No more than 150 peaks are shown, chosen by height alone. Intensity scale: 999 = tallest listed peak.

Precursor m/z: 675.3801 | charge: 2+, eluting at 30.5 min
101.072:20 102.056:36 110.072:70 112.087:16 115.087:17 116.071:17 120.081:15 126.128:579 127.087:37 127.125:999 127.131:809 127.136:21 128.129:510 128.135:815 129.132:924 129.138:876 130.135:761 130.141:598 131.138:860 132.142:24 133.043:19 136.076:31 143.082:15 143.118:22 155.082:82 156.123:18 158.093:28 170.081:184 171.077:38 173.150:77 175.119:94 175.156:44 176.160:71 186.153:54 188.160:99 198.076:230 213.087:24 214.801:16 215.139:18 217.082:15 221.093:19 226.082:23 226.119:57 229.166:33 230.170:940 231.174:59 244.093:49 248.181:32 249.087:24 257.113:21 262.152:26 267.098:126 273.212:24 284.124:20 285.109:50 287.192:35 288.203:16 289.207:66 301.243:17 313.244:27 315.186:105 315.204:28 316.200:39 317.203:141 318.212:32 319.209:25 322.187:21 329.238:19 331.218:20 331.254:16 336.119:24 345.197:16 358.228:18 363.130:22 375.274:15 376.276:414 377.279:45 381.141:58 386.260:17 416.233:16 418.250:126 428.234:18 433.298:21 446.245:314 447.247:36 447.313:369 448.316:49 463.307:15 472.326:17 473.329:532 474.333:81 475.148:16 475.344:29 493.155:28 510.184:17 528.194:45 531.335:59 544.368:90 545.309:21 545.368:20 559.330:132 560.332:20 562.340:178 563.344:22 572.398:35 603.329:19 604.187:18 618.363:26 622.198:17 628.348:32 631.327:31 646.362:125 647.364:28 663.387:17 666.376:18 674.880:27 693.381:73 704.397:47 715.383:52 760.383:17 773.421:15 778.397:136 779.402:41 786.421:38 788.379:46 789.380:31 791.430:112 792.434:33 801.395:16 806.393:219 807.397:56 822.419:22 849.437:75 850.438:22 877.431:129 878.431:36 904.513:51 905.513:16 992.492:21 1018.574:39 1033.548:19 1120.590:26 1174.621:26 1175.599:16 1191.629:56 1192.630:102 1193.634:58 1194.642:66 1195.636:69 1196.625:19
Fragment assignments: 376.28 is y1+ +K[TMT6plex], 473.33 is y2+ +P, 544.37 is y3+ +A, 704.40 is y4+ +C[Carbamidomethyl], 791.43 is y5+ +S, 904.51 is y6+ +L, 1033.55 is y7+ +E, 317.20 is b1+ +[TMT6plex]-S, 446.25 is b2+ +E, 559.33 is b3+ +L, 646.36 is b4+ +S, 806.39 is b5+ +C[Carbamidomethyl], 877.43 is b6+ +A, 773.42 is y5-H2O+, 428.23 is b2-H2O+, 628.35 is b4-H2O+, 788.38 is b5-H2O+, 289.21 is a1+, 418.25 is a2+, 531.34 is a3+, 618.36 is a4+, 778.40 is a5+, 849.44 is a6+, 666.38 is prec-H2O++, 102.06 is imm. E, 133.04 is imm. C(cam), 230.17 is whole tag, 126.13 is reporter, 127.13 is reporter, 127.13 is reporter, 127.14 is reporter, 128.13 is reporter, 128.14 is reporter, 129.13 is reporter, 129.14 is reporter, 130.14 is reporter, 130.14 is reporter, 131.14 is reporter, 132.14 is reporter isotope, 231.17 is whole tag isotope, 377.28 is y1+ isotope, 447.25 is b2+ isotope, 474.33 is y2+ isotope, 545.37 is y3+ isotope, 560.33 is b3+ isotope, 647.36 is b4+ isotope, 779.40 is a5+ isotope, 789.38 is b5-H2O+ isotope, 792.43 is y5+ isotope, 807.40 is b5+ isotope, 850.44 is a6+ isotope, 878.43 is b6+ isotope, 905.51 is y6+ isotope
Peptide: [TMT6plex]-SELSC[Carbamidomethyl]APK[TMT6plex], 99%
PTMs: a TMT 6/10/11-plex tag on the N-terminus, carbamidomethylation on C5 and a TMT 6/10/11-plex tag on K8
Formula: C52[13C]8H102N12[15N]2O18S
Error: +2.2 ppm
Bonds covered: 7 of 7
Stretches of unproven order: none

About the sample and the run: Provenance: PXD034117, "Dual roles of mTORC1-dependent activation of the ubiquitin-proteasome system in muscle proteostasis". Taxon: Mus musculus. Experimental condition: material: skeletal muscle. Proteins were cut into peptides with trypsin. Recorded on Q Exactive HF.